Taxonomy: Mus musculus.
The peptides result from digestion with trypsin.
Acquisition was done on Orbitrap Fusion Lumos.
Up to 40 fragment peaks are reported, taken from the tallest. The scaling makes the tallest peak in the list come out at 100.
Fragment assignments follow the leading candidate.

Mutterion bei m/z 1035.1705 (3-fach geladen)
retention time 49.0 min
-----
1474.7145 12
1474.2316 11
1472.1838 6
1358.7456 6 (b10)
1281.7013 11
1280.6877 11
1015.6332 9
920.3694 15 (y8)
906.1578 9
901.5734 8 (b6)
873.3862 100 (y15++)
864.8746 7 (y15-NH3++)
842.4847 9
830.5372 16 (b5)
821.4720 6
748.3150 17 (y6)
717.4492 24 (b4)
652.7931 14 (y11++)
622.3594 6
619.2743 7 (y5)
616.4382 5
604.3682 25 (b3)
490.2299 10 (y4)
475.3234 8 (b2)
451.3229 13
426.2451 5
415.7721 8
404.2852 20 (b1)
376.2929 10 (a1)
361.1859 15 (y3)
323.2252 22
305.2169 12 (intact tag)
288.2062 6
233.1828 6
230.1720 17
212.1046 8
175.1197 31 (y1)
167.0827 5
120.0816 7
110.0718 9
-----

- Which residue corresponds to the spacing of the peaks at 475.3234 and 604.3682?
  Here the gap is 129.0448, a match for glutamate (E) with its residue mass of 129.0426.

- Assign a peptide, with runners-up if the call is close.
  (tmtpro)-VAELLANMPDPTQDEVRGDEEEGER, 99%

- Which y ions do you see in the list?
  y1, y3, y4, y5, y6, y8, y11 and y15.

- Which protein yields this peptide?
  Ryanodine receptor 2 (Ryr2, E9Q401), residues 4326 to 4350.